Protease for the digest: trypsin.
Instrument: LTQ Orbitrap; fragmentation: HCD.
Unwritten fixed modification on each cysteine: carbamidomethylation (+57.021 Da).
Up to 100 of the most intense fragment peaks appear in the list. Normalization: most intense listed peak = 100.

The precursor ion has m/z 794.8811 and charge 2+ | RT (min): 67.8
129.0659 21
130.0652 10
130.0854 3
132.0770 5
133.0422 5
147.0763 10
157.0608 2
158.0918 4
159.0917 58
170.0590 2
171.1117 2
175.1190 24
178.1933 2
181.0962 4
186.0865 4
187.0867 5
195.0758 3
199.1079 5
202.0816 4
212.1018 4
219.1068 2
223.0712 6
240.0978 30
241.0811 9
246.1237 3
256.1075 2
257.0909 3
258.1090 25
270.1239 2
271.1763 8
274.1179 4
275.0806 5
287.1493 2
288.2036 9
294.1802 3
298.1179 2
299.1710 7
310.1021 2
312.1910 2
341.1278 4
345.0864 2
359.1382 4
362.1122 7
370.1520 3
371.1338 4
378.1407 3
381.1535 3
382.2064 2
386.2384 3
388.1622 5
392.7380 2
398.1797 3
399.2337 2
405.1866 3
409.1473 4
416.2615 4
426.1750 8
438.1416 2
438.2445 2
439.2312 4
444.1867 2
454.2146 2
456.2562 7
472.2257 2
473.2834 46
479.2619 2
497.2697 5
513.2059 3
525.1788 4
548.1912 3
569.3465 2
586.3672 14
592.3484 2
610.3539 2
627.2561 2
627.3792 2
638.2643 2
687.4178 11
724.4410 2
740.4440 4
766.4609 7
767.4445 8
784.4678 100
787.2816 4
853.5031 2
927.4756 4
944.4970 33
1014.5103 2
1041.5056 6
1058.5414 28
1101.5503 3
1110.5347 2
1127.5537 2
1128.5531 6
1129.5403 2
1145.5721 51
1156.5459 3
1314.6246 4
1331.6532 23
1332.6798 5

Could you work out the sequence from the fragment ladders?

Precursor (2+) at m/z 794.8811: neutral mass 1587.748 Da.

y ladder, read from the C-terminal end, beginning with water plus a proton (19.018):
y1 175.1190: +156.1012 = R
y2 288.2036: +113.0846 = L/I
y3 416.2615: +128.0579 = Q
y4 473.2834: +57.0219 = G
y5 586.3672: +113.0838 = L/I
y6 687.4178: +101.0506 = T
y7 784.4678: +97.0500 = P
y8 944.4970: +160.0292 = C(+57.02)
y9 1058.5414: +114.0444 = N
y10 1145.5721: +87.0307 = S
y11 1331.6532: +186.0811 = W
Difference between MH+ and the last y ion: 257.10 = maybe A + W, or C(+57.02) + P, or E + Q; order not shown

b series | from N-terminus | start H+ (1.007):
b2 258.1090: +257.1017 = maybe A + W, or C(+57.02) + P, or E + Q; order not shown
b3 444.1867: +186.0777 = W

Reading, N- to C-terminus: [257.1017 Da]WSNCPTLGQLR (unresolved stretches are given as masses). Mass does not tell L from I, so L stands for either.

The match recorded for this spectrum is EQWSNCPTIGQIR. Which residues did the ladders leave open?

EQ weighs 257.101, for the gap of 257.1017.
Calculated mass 1587.746 Da; observed 1587.748 Da.

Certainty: 99%
Marked peaks: imm C(cam) at 133.0422 | y1-NH3 at 158.0918 | imm W at 159.0917 | internal IG at 171.1117 | y1 at 175.1190 | internal PT-H2O at 181.0962 | internal GQ at 186.0865 | internal PT at 199.1079 | internal SN at 202.0816 | b2-H2O at 240.0978 | b2-NH3 at 241.0811 | internal WS-CO at 246.1237 | internal WS-H2O at 256.1075 | b2 at 258.1090 | y2-NH3 at 271.1763 | internal WS at 274.1179 | internal NC at 275.0806 | y2 at 288.2036 | internal PTI-H2O at 294.1802 | internal IGQ at 299.1710 | internal PTI at 312.1910 | internal CPT-H2O at 341.1278 | internal CPT at 359.1382 | internal SNC at 362.1122 | internal WSN-H2O at 370.1520 | internal WSN at 388.1622 | y7²⁺ at 392.7380 | y3-NH3 at 399.2337 | y3 at 416.2615 | b3-H2O at 426.1750 | b3 at 444.1867 | y4-NH3 at 456.2562 | internal CPTI at 472.2257 | y4 at 473.2834 | internal PTIGQ at 497.2697 | b4-H2O at 513.2059 | internal WSNC at 548.1912 | y5-NH3 at 569.3465 | y5 at 586.3672 | internal PTIGQI at 610.3539 | b5-H2O at 627.2561 | y6 at 687.4178 | y7-H2O at 766.4609 | y7-NH3 at 767.4445 | y7 at 784.4678 | b6-H2O at 787.2816 | y8-NH3 at 927.4756 | y8 at 944.4970 | y9-NH3 at 1041.5056 | y9 at 1058.5414 | y10-H2O at 1127.5537 | y10-NH3 at 1128.5531 | y10 at 1145.5721 | y11-NH3 at 1314.6246 | y11 at 1331.6532